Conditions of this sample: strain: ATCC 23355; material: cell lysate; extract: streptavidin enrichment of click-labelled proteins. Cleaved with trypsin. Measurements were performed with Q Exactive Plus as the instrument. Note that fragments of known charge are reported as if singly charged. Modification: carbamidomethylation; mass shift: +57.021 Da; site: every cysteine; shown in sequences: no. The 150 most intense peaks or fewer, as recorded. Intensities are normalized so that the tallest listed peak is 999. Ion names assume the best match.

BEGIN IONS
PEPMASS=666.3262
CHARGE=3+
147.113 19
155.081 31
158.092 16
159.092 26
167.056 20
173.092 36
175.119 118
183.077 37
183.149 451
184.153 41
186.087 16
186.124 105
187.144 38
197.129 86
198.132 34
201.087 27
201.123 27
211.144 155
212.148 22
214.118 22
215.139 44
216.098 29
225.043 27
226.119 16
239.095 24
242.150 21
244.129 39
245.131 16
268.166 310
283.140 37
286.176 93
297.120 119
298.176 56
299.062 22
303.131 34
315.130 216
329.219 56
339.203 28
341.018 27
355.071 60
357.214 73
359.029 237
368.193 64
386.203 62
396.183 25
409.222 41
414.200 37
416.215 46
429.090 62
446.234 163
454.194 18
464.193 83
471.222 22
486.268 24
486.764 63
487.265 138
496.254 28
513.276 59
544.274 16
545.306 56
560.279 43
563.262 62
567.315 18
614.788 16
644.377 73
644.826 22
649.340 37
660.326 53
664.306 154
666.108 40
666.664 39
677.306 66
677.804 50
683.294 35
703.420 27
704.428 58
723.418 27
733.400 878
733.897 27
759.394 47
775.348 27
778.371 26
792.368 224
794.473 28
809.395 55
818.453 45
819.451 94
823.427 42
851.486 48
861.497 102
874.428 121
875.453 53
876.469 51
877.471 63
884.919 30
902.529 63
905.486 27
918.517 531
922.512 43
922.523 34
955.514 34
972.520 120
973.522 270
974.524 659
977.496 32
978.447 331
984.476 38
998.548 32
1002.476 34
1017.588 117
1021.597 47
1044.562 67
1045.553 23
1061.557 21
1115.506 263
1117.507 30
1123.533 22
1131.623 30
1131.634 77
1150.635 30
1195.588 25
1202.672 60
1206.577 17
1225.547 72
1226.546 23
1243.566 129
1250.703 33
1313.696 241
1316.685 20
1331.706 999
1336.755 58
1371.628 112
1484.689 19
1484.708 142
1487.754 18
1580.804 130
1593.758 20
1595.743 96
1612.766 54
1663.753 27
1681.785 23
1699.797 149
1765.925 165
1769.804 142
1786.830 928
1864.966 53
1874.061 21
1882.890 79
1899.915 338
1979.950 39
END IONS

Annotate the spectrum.
y1 175.12, y3 464.19, y4 563.26, y5 664.31, y6 792.37, y7 978.45, y8 1115.51, y9 1243.57, y10 1371.63, y11 1484.71, y12 1612.77, y13 1699.80, y14 1786.83, y15 1899.92, b2 211.14, b3 298.18, y1-NH3 158.09, y6-NH3 775.35, y9-H2O 1225.55, y10-H2O(2+) 677.31, y12-NH3 1595.74, y13-H2O 1681.79, y14-NH3 1769.80, y14-H2O(2+) 884.92, y15-NH3 1882.89, a2 183.15, prec-H2O(3+) 660.33, int SSQ 303.13, int LSSQ 416.22, Imm-W 159.09, a2 iso1 184.15, b2 iso1 212.15, y10-H2O(2+) iso1 677.80, y9-H2O iso1 1226.55

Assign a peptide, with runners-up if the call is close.
PLSSQLQQHWQTVCER
Confidence: 99%

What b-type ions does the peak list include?
b2 and b3.

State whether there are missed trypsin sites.
Zero.